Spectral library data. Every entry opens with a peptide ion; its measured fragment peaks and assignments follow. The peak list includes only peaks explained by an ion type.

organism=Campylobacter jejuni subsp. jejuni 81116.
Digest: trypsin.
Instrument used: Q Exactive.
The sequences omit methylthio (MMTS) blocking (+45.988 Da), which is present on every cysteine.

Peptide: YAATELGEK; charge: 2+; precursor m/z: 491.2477
102.056:69 <imm(E)>;
129.101:452 <y1-18>;
136.076:1000 <imm(Y)>;
207.113:308 <a2>;
235.107:119 <b2>;
276.156:33 <y2>;
300.156:15 <internal-ELG>;
333.177:128 <y3>;
446.261:106 <y4>;
557.293:19 <y5-18>;
575.302:43 <y5>;
676.350:71 <y6>;
747.387:208 <y7>;
800.418:18 <y8-18>;
818.427:136 <y8>
ID confidence: high, 99%

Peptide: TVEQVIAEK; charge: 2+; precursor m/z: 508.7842
130.087:123 <y1-17>;
173.129:1000 <a2>;
347.193:201 <y3>;
357.177:129 <internal-VEQ>;
460.275:150 <y4>;
470.261:22 <internal-EQVI>;
559.346:82 <y5>;
670.376:33 <b6>;
687.405:54 <y6>;
798.441:52 <y7-18>;
816.448:265 <y7>
ID confidence: high, 99%

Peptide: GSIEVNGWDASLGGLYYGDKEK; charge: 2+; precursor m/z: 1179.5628
129.102:1000 <y1-18>;
136.075:656 <imm(Y)>;
147.113:430 <y1>;
159.091:200 <imm(W)>;
201.124:184 <internal-SI>;
240.133:912 <b3-18>;
258.145:536 <b3>;
271.140:165 <internal-VNG>;
276.152:172 <y2>;
359.193:234 <a4>;
369.176:194 <b4-18>;
387.187:746 <b4>;
404.250:317 <y3>;
430.193:100 <internal-GDKE>;
458.260:117 <a5>;
468.246:162 <b5-18>;
486.252:120 <b5>;
519.276:137 <y4>;
576.299:587 <y5>;
739.361:707 <y6>;
902.424:623 <y7>;
936.932:123 <y17(2+)>;
1015.503:164 <y8>;
1072.526:297 <y9>;
1129.545:986 <y10>;
1242.634:437 <y11>;
1329.673:660 <y12>;
1400.698:819 <y13>;
1515.731:842 <y14>;
1701.793:343 <y15>;
1758.817:635 <y16>;
1872.876:793 <y17>
ID confidence: high, 99%